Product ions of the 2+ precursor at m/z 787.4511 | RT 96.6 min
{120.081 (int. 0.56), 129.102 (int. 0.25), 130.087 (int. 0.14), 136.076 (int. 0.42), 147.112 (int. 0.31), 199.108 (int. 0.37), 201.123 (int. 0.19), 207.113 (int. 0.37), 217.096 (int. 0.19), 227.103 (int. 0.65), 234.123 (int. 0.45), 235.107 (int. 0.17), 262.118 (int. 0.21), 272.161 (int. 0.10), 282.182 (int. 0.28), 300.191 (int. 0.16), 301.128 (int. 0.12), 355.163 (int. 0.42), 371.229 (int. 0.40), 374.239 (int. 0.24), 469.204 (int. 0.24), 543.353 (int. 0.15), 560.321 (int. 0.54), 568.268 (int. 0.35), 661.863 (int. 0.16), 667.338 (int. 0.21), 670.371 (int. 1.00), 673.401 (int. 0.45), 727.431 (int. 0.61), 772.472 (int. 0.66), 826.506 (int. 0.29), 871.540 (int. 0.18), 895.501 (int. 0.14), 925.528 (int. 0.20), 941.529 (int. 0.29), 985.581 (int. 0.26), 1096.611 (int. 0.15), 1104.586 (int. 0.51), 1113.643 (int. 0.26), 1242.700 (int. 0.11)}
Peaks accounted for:
mz,ion
147.11,y1+ +K
543.35,y5+
727.43,y7+ +PS
826.51,y8+ +V
941.53,y9+ +D
1104.59,y10+ +Y
300.19,b3+ +VSI
371.23,b4+ +A
129.10,y1-H2O+
130.09,y1-NH3+
282.18,b3-H2O+
272.16,int SIA
136.08,Y immonium
Rank 1: VSIAVYDVPSPVTVK
Probability: 90%
Also possible: none
Mods: none | Chemical formula: C73H120N16O22 | Monoisotopic mass: 1572.8763 Da | Precursor mass error: +7.2 ppm | Intensity explained: 31% | Bond coverage: 8 of 14 | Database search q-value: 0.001 | Source protein: Complement component C3 (NvC3-1, B9X080) | Protein positions: 36-50 | Order not fixed by the main ion series: V1-I3, P9-S10, P11-V14
Another precursor seems to contribute: YAPEQNVVIWNIK, charge 2, m/z 787.42; its peaks: b2+ 235.11, y3+ 374.24, y4+ 560.32, y5+ 673.40, y6+ 772.47, y7+ 871.54, y8+ 985.58, y9+ 1113.64

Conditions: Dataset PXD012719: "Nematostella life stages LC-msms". organism=Nematostella vectensis. The proteins underwent trypsin digestion. How were the spectra acquired? On Q Exactive, using HCD.